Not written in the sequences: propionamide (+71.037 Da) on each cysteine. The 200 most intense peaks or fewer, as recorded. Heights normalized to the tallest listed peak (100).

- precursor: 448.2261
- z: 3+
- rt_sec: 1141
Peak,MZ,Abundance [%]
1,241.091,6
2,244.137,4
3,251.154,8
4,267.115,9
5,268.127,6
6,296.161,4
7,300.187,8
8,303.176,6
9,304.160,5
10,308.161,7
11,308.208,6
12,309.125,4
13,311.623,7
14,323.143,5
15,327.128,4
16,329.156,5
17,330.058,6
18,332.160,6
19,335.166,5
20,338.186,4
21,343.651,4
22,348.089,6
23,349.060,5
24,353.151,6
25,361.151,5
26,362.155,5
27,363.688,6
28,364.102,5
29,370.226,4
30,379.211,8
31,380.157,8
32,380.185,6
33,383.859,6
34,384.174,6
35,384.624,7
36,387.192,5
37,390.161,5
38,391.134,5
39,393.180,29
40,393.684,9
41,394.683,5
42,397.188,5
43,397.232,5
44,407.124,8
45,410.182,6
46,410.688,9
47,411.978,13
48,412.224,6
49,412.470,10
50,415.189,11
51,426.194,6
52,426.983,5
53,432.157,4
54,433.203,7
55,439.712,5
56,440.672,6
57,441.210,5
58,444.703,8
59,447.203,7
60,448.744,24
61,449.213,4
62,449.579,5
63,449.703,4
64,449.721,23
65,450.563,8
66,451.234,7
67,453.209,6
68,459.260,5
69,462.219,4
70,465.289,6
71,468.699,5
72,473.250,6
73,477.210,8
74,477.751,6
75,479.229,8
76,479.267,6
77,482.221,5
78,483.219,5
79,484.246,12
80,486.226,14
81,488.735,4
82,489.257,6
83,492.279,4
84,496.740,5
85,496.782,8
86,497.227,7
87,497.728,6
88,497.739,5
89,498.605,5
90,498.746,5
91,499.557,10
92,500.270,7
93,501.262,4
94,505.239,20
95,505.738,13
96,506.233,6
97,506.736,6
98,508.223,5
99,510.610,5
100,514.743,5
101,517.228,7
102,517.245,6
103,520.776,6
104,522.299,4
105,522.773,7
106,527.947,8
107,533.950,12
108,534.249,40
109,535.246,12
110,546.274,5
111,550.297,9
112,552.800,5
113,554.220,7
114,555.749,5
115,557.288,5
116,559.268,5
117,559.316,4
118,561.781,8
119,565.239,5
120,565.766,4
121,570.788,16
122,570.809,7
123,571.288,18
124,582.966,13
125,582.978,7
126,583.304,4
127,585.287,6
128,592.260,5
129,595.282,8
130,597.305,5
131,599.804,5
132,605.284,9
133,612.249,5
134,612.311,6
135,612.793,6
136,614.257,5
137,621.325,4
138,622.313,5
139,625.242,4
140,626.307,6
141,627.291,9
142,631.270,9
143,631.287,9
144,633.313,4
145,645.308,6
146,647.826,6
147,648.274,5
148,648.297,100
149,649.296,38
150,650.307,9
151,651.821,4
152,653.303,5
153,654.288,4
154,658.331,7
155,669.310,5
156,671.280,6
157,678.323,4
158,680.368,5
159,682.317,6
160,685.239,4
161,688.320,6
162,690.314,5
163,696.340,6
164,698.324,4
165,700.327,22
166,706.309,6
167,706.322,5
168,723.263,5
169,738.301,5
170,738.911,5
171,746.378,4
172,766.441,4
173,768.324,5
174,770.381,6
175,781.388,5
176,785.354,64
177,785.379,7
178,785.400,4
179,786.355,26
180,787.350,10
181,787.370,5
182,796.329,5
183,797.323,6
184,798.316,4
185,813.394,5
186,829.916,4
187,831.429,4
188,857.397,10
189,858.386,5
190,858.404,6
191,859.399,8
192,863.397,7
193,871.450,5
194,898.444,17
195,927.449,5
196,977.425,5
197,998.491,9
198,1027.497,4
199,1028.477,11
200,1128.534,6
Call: TTLEIHNTEER
Confidence in the match: confident, 99%
Modifications: none; Bonds covered: 8 of 10; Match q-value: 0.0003; Neutral mass: 1341.656 Da; Residues whose order the peaks leave open: E10-R11
Peaks accounted for: y2 304.160, y3 433.203, y4 534.249, y5 648.297, y6 785.354, y6(2+) 393.180, y7 898.444, y8 1027.497, y9(2+) 570.788, y3-18 415.189, y4-17 517.228, y5-17 631.270, y6-17 768.324, y6-18(2+) 384.174, y7-17(2+) 441.210, y8-18(2+) 505.239, y9-18(2+) 561.781, y10-18(2+) 612.311, y10-17(2+) 612.793, y6(2+) M+1 393.684, y8-18(2+) M+1 505.738, y9(2+) M+1 571.288, y5 M+1 649.296, y6 M+1 786.355

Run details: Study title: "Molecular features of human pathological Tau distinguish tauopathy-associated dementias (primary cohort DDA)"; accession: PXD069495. The sample was taken from Homo sapiens. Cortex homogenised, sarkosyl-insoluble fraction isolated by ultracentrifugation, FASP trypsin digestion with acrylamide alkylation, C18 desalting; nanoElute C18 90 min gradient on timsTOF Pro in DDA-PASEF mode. The sample: material: cerebral cortex; clinical group: chronic traumatic encephalopathy; extract: sarkosyl-insoluble fraction. Digestion: trypsin. Instrument: timsTOF Pro.